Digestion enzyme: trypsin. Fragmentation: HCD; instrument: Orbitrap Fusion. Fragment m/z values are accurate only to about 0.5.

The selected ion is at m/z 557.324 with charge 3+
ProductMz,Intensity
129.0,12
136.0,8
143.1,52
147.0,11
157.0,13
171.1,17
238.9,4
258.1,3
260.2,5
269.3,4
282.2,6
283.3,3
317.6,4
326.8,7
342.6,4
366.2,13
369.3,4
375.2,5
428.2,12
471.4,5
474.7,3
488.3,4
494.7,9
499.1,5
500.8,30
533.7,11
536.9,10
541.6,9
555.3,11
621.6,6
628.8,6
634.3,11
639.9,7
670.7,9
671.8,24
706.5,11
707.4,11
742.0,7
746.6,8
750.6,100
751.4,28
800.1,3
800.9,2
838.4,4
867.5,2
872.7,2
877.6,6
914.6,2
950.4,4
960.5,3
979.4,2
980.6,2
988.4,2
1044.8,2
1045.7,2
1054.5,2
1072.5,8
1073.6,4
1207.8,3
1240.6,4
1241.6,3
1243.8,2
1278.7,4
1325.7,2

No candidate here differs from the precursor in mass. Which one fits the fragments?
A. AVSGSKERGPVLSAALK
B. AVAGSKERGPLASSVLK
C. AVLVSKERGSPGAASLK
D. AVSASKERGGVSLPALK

Pick D, AVSASKERGGVSLPALK. The b and y ion matches total 10 for A, 8 for B, 8 for C and 14 for D.

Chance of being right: 0.99
Fragment matches:
129.0 → y1-H2O
143.1 → a2
147.0 → y1
171.1 → b2
258.1 → b3
260.2 → y2
428.2 → y4
494.7 → y15-H2O^3
500.8 → y15^3
533.7 → y16^3
541.6 → y5
555.3 → y11-NH3^2 or y11-H2O^2
670.7 → b14^2
671.8 → y13^2
750.6 → y15^2
800.1 → y16^2